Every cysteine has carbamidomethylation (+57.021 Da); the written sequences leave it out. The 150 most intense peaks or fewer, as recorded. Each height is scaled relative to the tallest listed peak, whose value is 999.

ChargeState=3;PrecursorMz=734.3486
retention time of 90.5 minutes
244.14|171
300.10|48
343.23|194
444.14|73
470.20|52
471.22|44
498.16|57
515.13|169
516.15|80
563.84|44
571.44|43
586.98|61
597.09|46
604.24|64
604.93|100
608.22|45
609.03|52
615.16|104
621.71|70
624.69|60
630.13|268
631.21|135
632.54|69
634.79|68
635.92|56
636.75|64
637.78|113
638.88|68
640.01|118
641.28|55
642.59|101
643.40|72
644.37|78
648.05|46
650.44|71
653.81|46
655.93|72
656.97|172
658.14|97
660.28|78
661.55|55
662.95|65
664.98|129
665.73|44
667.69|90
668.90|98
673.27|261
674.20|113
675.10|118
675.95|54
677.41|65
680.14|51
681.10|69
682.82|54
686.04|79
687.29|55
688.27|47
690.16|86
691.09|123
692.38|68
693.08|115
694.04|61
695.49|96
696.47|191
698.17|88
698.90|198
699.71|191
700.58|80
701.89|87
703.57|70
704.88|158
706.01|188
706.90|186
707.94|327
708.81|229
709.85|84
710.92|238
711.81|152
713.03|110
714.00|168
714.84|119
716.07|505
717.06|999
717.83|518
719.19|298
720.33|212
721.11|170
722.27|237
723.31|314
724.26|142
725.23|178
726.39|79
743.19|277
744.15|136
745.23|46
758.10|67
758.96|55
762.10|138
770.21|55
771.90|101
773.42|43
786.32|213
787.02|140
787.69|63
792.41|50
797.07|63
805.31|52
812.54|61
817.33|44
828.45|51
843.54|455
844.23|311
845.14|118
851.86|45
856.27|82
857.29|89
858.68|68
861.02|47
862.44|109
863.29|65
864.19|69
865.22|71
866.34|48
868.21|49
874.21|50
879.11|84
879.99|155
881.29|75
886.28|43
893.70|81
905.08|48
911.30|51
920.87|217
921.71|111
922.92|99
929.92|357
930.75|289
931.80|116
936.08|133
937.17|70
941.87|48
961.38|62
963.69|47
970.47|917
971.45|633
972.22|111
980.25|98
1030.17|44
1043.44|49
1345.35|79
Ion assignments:
ion	m/z
y2	244.14
y3	343.23
y4	444.14
y5	515.13
y6	630.13
y6 isotope	631.21
b11++	637.78
b5	640.01
b12++	673.27
y7	743.19
y7 isotope	744.15
b14++	786.32
b15++	843.54
b7	844.23
b7 isotope	845.14
y8	856.27
b17++	929.92
b18-H2O++	970.47
b12	1345.35
Shortlist:
1) MSNFCGFDSLDALIDATVPK [90%]
Modifications: only the fixed ones
Elemental formula: C96H149N23O32S2
Monoisotopic mass: 2200.0180 Da
Precursor mass error: +2.7 ppm
Explained intensity: 23%
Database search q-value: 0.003

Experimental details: Cleavage enzyme: trypsin. Precursors were fragmented using CID. MS2 resolution: low (0.5 m/z tolerance).